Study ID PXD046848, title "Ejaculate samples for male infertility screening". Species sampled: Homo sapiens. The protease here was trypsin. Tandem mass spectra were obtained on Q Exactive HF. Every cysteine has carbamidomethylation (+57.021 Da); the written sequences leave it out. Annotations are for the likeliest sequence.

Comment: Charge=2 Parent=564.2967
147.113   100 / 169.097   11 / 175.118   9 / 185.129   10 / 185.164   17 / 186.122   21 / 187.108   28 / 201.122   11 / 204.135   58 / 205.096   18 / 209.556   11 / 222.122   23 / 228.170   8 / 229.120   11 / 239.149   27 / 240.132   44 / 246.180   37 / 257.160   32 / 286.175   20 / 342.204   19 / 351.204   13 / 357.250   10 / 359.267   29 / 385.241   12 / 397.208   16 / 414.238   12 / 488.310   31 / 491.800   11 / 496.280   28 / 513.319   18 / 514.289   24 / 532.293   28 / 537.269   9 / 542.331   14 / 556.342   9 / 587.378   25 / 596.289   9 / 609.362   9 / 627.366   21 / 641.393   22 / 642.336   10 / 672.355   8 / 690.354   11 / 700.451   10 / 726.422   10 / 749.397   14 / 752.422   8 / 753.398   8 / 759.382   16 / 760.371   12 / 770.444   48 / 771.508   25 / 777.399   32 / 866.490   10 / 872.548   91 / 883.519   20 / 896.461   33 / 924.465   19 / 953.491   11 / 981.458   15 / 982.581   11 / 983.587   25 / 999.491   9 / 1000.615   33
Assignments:
147.113 y(1) +K
204.135 y(2) +G
351.204 y(3) +F
532.293 b(4)
690.354 b(6) +AS
777.399 b(7) +S
924.465 b(8) +F
187.108 y(2)-NH3
953.491 y(9)-H2O
672.355 b(6)-H2O
759.382 b(7)-H2O
760.371 b(7)-NH3
749.397 a(7)
896.461 a(8)
Likeliest peptide: RLFDASSFGK 99%
Mods: none
Error: +1.5 ppm
Cleavages seen: 5 of 9
Protein match: ADP/ATP translocase 4 (SLC25A31, Q9H0C2)
Observed mass: 1126.579 Da